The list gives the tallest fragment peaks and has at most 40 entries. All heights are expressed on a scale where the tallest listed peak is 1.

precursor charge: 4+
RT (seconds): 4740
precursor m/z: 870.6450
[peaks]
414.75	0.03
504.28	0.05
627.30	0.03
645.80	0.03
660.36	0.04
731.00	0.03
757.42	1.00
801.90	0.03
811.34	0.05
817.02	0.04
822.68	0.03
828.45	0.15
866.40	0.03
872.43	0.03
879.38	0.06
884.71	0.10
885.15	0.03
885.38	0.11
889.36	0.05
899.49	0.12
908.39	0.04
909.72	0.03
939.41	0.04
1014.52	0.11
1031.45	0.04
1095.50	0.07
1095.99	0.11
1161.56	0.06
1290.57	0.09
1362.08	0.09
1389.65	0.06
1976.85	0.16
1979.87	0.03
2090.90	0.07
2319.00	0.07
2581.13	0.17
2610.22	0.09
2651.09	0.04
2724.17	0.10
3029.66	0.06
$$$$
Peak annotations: y7 = 757.42; b17 = 1976.85; y8 = 828.45; y9 = 899.49; y10 = 1014.52; b23+++ = 884.71; b24++ = 1362.08; b19++ = 1095.50; b20 = 2319.00; b18 = 2090.90; y13 = 1389.65; y11 = 1161.56; y4 = 504.28; b13++ = 811.34; b24+++ = 908.39; y6 = 660.36; b16++ = 939.41; y12++ = 645.80; p-NH3++++ = 866.40; b21+++ = 822.68; y15++ = 801.90
First choice: NHEEEM[Dioxidation]KEFSSQLAGQVNVEM[Oxidation]DAAPGVDLTR, 35%
Precursor neutral mass: 3478.551 Da

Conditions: Derived from Homo sapiens. Sample conditions: material: esophageal biopsy. The digestion used trypsin. Run on timsTOF Pro 2.